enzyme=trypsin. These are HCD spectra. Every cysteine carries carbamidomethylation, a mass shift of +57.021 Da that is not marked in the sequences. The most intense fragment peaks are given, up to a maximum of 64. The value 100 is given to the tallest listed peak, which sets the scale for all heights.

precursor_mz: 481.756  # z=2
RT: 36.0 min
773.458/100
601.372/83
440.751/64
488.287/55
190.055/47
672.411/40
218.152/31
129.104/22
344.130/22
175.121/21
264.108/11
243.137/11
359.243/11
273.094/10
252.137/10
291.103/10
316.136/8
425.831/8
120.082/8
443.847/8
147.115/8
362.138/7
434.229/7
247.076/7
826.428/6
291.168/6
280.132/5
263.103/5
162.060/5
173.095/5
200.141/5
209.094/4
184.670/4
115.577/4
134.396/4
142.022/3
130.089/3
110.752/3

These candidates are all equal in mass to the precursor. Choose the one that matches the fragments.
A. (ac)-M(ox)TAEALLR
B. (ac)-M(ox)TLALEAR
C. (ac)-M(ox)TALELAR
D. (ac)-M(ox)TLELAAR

C fits best. How many b and y ions match? 7 for A, 6 for B, 9 for C and 5 for D.

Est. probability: 0.99
Annotation: 773.458 is y7, 601.372 is y5, 488.287 is y4, 190.055 is b1, 672.411 is y6, 344.130 is b3-H2O, 175.121 is y1, 243.137 is int(LE), 359.243 is y3, 273.094 is b2-H2O, 291.103 is b2, 362.138 is b3, 162.060 is a1, 173.095 is int(TA)